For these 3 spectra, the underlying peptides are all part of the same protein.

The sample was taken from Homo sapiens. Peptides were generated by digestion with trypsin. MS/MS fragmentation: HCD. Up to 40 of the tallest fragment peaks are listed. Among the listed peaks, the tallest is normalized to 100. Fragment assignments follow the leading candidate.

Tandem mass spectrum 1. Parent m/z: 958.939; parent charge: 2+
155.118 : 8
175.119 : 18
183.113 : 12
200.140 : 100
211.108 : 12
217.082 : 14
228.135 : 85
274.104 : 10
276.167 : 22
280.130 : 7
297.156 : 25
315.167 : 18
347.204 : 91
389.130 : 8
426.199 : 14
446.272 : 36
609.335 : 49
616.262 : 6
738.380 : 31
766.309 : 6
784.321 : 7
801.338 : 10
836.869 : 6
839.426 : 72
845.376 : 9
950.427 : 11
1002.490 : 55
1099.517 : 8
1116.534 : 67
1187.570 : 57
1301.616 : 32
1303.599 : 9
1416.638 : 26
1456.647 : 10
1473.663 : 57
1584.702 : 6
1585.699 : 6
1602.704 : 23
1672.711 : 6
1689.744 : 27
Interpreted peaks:
- 175.119: y1
- 200.140: a2
- 211.108: b2-17
- 217.082: int. SE
- 228.135: b2
- 274.104: int. SEG
- 276.167: y2
- 297.156: b3-18
- 315.167: b3
- 347.204: y3
- 389.130: int. SEGN(deam)
- 426.199: b4-18
- 446.272: y4
- 609.335: y5
- 616.262: b6
- 738.380: y6
- 801.338: b8
- 839.426: y7
- 845.376: y15^2
- 950.427: parent-17^2
- 1002.490: y8
- 1099.517: y9-17
- 1116.534: y9
- 1187.570: y10
- 1301.616: y11
- 1416.638: y12
- 1456.647: y13-17
- 1473.663: y13
- 1584.702: y14-18
- 1585.699: y14-18 iso1
- 1602.704: y14
- 1672.711: y15-17
- 1689.744: y15
Proposed peptide: NLSEGN(deam)NANYTEYVATR
Confidence in the match: 0.99
Alternative assignments: none close

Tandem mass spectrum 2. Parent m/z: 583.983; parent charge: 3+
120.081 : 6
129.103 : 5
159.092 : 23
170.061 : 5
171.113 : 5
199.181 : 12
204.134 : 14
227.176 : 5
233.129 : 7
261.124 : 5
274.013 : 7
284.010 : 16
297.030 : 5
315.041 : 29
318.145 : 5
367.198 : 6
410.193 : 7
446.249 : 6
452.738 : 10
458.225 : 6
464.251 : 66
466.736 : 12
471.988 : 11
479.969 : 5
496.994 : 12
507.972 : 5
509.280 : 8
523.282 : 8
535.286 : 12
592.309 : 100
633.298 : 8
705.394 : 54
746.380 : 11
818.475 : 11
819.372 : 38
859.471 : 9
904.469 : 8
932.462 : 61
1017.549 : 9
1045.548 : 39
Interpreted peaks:
- 129.103: y1-18
- 159.092: W immonium
- 171.113: int. LG
- 199.181: int. LL-28
- 204.134: y2
- 227.176: int. LL
- 233.129: int. PY-28
- 261.124: int. PY
- 318.145: int. PYG
- 367.198: y3
- 410.193: b6^2
- 458.225: b7-17^2
- 464.251: y4
- 466.736: b7^2
- 523.282: b8^2
- 535.286: y5
- 592.309: y6
- 705.394: y7
- 818.475: y8
- 819.372: b6
- 904.469: a7
- 932.462: b7
- 1017.549: a8
- 1045.548: b8
Proposed peptide: WYRSPELLLGAPYGK
Confidence in the match: 0.99
Alternative assignments: none close

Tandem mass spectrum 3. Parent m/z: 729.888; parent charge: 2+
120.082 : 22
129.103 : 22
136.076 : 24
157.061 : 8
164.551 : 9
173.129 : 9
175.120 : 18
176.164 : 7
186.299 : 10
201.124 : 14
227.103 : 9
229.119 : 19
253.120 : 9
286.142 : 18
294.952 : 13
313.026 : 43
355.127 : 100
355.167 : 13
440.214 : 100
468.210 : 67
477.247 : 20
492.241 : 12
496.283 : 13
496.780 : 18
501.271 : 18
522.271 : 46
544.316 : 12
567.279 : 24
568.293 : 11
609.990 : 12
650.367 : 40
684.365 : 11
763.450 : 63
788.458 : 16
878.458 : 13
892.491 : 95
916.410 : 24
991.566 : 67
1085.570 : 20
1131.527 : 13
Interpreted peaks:
- 120.082: F immonium
- 175.120: y1
- 201.124: int. VE-28
- 229.119: int. VE
- 355.127: b3
- 440.214: a4
- 468.210: b4
- 496.283: y8^2
- 522.271: y4
- 544.316: y9-17^2
- 567.279: b5
- 650.367: y5
- 763.450: y6
- 892.491: y7
- 991.566: y8
Proposed peptide: (pyro)-QENIVELKEAFR
Confidence in the match: 0.99
Alternative assignments: none close

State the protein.
Cyclin-dependent kinase-like 5 (CDKL5, O76039).

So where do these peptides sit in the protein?
QENIVELKEAFR (69-80), NLSEGNNANYTEYVATR (159-175), WYRSPELLLGAPYGK (176-190).

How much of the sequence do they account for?
A total of 44 of 960 residues (5%).